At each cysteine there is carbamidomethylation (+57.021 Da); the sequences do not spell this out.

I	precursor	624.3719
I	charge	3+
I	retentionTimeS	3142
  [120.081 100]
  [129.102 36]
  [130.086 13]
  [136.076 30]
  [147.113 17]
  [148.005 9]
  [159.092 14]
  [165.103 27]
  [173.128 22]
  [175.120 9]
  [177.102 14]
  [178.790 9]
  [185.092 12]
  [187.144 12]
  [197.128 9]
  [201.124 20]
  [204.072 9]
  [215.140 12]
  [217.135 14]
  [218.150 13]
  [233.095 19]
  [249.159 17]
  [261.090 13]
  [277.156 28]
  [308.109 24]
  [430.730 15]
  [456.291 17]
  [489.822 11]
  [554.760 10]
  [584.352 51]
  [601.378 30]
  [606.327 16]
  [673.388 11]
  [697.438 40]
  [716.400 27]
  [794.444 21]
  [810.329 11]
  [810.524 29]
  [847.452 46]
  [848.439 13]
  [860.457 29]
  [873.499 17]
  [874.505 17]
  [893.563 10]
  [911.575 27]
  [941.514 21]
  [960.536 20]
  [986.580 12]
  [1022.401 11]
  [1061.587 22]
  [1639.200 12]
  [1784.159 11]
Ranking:
1. RIVSQLLTLMDGLKQR - near certain
PTMs: none; Mass error: +6.2 ppm; Share of listed intensity explained: 31%; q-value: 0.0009
Fragment assignments:
y1 +R	175.120
y5	601.378
y6 +D	716.400
y7 +M	847.452
y8 +L	960.536
y9 +T	1061.587
b4	456.291
b5 +Q	584.352
b6 +L	697.438
b7 +L	810.524
b8 +T	911.575
b8-H2O	893.563

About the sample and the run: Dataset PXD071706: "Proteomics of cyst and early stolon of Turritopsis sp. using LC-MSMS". The sample: organism: Turritopsis sp; material: early stolon; treatment: mechanical injury. The proteins were cleaved with trypsin. The measurements used LTQ Orbitrap as the mass spectrometer and HCD for fragmentation.